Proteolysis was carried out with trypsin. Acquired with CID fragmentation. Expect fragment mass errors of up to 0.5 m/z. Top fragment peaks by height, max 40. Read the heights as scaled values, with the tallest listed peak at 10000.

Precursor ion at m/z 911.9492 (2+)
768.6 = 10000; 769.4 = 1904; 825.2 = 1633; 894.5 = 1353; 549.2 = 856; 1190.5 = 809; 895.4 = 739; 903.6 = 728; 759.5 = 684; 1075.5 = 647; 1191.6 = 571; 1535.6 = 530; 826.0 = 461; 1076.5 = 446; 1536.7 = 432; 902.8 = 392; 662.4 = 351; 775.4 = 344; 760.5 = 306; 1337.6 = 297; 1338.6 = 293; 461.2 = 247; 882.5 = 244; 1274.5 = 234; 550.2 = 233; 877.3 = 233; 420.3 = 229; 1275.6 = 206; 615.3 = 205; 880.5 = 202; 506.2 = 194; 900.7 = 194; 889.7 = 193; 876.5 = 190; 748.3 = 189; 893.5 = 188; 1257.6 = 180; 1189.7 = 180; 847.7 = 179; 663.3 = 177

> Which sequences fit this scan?
SSLPTFDGNELIEC[+57.0215]IK, 0.99

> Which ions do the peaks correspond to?
- y(3), 420.3
- y(4), 549.2
- y(4) 13C, 550.2
- b(6)-H2O, 615.3
- y(5), 662.4
- y(5) 13C, 663.3
- b(7), 748.3
- y(13)-H2O 2+, 759.5
- y(13) 2+, 768.6
- y(6), 775.4
- y(14) 2+, 825.2
- y(9), 1075.5
- y(9) 13C, 1076.5
- y(10), 1190.5
- y(10) 13C, 1191.6
- b(12)-NH3, 1257.6
- b(12), 1274.5
- b(12) 13C, 1275.6
- y(11), 1337.6
- y(11) 13C, 1338.6

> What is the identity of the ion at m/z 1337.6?
What appears at m/z 1337.6 is y(11), namely the last 11 residues (FDGNELIECIK), charge 1+.

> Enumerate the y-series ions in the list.
y3, y4, y5, y6, y9, y10, y11, y13 and y14.